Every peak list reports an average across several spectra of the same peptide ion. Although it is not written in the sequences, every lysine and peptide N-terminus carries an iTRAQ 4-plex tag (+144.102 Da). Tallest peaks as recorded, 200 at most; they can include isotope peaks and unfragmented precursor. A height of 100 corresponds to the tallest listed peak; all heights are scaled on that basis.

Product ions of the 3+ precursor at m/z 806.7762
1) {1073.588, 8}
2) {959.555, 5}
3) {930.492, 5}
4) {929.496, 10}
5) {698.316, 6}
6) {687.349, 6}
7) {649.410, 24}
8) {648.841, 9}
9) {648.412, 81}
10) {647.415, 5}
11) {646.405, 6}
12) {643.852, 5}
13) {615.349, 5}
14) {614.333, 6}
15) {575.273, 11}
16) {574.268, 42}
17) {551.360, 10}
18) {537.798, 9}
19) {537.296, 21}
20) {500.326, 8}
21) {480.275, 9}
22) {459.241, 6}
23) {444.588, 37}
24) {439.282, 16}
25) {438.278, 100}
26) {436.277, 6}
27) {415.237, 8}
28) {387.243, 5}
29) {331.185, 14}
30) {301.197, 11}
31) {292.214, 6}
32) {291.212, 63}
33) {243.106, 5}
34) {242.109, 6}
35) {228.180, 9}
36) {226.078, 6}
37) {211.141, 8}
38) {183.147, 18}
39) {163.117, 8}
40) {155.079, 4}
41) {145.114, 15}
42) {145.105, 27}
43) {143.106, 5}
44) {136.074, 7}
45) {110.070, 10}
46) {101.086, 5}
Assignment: WQDIKNPGSVNQDPIFK
Estimated confidence: 99%
Modifications: only the fixed ones
Elemental formula: C102[13C]9H172N27[15N]3O30
Calculated mass: 2417.3069 Da
Protein match: Chlorophyll a-b binding protein 4, chloroplastic (LHCA4, P27521)
Location: 158-174
Order not shown by the fragments: P7-G8, S9-D13
Peak labels: y1+ = 291.212; y2+ = 438.278; y3+ = 551.360; y4+ = 648.412; b1+ = 331.185; b2+ = 459.241; b3+ = 574.268; b4+ = 687.349; b5++ = 480.275; b6+ = 1073.588; b6++ = 537.296; b8++ = 614.333; b9-H2O++ = 648.841; int. PG = 155.079; int. PI-CO = 183.147; int. PI = 211.141; int. PGS = 242.109; int. NQ = 243.106; int. KN = 387.243; int. IKN = 500.326; int. DIKN = 615.349; intact tag = 145.105; y1+ isotope = 292.214; y2+ isotope = 439.282; b6++ isotope = 537.798; b3+ isotope = 575.273; y4+ isotope = 649.410

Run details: Sample species: Arabidopsis thaliana. Fragment ions were generated by HCD.